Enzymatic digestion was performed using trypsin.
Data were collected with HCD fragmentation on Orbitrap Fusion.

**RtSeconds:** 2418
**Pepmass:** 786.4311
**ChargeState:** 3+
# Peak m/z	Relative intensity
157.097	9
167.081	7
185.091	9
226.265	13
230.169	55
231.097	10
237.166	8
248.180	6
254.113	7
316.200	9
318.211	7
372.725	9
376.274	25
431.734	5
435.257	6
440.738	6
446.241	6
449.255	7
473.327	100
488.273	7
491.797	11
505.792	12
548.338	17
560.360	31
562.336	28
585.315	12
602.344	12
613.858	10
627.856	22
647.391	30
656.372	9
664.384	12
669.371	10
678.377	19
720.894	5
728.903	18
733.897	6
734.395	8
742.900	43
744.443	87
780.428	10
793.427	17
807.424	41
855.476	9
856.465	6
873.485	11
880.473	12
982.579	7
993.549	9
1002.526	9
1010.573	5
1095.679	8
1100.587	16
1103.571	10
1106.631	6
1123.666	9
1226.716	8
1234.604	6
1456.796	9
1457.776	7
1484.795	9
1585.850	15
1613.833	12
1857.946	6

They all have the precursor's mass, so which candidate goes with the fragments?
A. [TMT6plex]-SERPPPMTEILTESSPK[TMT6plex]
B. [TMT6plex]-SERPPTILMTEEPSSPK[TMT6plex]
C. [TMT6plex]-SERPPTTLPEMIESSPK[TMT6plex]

Candidate B, [TMT6plex]-SERPPTILMTEEPSSPK[TMT6plex]. Matched b and y ions per candidate: 7 for A, 24 for B and 9 for C.

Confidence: high
Ion assignments: y2+ = 473.327, y5+ = 744.443, whole tag = 230.169, b11++ = 742.900, b12++ = 807.424, y3+ = 560.360, y4+ = 647.391, b8++ = 562.336, y1+ = 376.274, b9++ = 627.856, b10++ = 678.377, a12+ = 1585.850, b6-NH3+ = 880.473, b12+ = 1613.833, b3-NH3+ = 585.315, b3+ = 602.344, b7++ = 505.792, y6+ = 873.485, y8+ = 1103.571, b10-H2O++ = 669.371, p-H2O+++ = 780.428, TE internal = 231.097, b8+ = 1123.666, y6-H2O+ = 855.476, y7+ = 1002.526, PS internal = 185.091, b7-NH3+ = 993.549, y5++ = 372.725, b11+ = 1484.795, a11+ = 1456.796, PS-CO internal = 157.097, y2++ = 237.166, b11-NH3++ = 734.395, b6++ = 449.255, PS-H2O internal = 167.081, a7+ = 982.579, b6-NH3++ = 440.738, b2+ = 446.241, b8-NH3+ = 1106.631, b11-H2O++ = 733.897, y6-NH3+ = 856.465, y9+ = 1234.604, b7+ = 1010.573